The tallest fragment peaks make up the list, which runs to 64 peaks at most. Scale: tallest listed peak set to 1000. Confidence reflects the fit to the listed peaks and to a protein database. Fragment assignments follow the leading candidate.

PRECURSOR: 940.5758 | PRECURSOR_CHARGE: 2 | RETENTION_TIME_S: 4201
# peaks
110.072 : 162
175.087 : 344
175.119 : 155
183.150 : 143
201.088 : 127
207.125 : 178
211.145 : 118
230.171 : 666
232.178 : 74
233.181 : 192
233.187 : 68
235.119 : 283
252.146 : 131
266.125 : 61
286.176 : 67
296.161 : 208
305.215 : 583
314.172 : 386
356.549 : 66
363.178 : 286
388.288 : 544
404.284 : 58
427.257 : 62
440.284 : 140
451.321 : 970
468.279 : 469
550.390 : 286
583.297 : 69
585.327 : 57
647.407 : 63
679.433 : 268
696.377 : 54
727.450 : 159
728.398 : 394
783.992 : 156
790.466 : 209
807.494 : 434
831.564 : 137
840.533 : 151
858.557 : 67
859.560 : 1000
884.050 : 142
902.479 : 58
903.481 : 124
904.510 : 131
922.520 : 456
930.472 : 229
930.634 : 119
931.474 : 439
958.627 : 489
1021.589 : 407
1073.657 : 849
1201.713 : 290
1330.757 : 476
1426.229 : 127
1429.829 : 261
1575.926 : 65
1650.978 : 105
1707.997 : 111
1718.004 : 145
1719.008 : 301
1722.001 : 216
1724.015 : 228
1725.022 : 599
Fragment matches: b2+ = 201.088, a3+ = 286.176, b3-H2O+ = 296.161, whole tag = 305.215, b3+ = 314.172, b4+ = 427.257, y1+ = 451.321, y2+ = 550.390, internal-K[+304.2071]VD = 647.407, y3+ = 679.433, y7++ = 727.450, y8++ = 783.992, y4-NH3+ = 790.466, y4+ = 807.494, a5+ = 831.564, y9++ = 840.533, b5+ = 859.560, y10++ = 884.050, y5-H2O+ = 904.510, y5+ = 922.520, a6+ = 930.634, b6+ = 958.627, y6+ = 1021.589, b7+ = 1073.657, b8+ = 1201.713, b9+ = 1330.757, b10+ = 1429.829
Top hit: [+42.0106]-ASLLK[+304.2071]VDQEVK[+304.2071]
Reliability: 99%
Mods: acetylation on the N-terminus, a TMTpro tag on K5 and a TMTpro tag on K11
Mass error: +5.0 ppm
Matched intensity: 54%
Bond coverage: 10 of 10
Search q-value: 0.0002
From protein: Proteasome activator complex subunit 3 (Psme3, P61290)
Protein's organism: Mus musculus
Neutral mass: 1879.137 Da
Order not fixed by the main ion series: none

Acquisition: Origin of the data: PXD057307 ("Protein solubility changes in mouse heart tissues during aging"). The sample material stems from Mus musculus. The sample: material: heart tissue; fraction: 40. Protein cleavage by trypsin. MS/MS on Q Exactive HF, fragmentation by HCD.